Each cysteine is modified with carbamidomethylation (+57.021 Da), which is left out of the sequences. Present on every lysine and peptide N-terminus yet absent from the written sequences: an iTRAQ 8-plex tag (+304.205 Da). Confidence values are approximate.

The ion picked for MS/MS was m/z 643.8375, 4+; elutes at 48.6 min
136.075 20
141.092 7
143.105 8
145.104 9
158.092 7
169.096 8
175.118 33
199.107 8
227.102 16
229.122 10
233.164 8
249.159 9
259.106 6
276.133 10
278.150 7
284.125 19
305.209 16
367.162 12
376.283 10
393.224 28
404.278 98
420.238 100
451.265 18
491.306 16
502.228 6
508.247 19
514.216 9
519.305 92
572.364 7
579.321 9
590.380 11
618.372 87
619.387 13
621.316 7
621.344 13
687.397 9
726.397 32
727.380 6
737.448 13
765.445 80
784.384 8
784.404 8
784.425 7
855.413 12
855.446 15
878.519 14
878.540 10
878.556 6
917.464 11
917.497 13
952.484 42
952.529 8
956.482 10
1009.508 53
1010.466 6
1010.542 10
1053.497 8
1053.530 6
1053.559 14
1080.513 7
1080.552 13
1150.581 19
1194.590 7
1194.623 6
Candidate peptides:
- DVVFLIDGSQNAGPEFQYIR [very high, 99%]
Modified residues: only the fixed ones
Explained intensity: 61%
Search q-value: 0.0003
From protein: Collagen type VI alpha 3 chain (COL6A3, A0ABI7X184)
Location: 1027-1046
Labelled peaks: b1 at 420.238, b2 at 519.305, b3 at 618.372, b4 at 765.445, y8 at 1009.508, y7 at 952.484, y1 at 175.118, y5 at 726.397, imm(Y) at 136.075, internal GPE at 284.125, y3 at 451.265, tag ion at 305.209, a2 at 491.306, internal PE at 227.102, y6 at 855.446, b5 at 878.519, a4 at 737.448, y9 at 1080.552, a3 at 590.380, internal FQ at 276.133, y4 at 579.321, internal PE-CO at 199.107, y1-NH3 at 158.092, y10 at 1194.590, internal PEFQ at 502.228

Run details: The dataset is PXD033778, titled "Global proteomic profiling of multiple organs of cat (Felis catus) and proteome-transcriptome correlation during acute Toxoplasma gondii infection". Source organism: Felis catus. The sample: time: 7 days post-infection. Proteolysis was carried out with trypsin. MS used: TripleTOF 5600.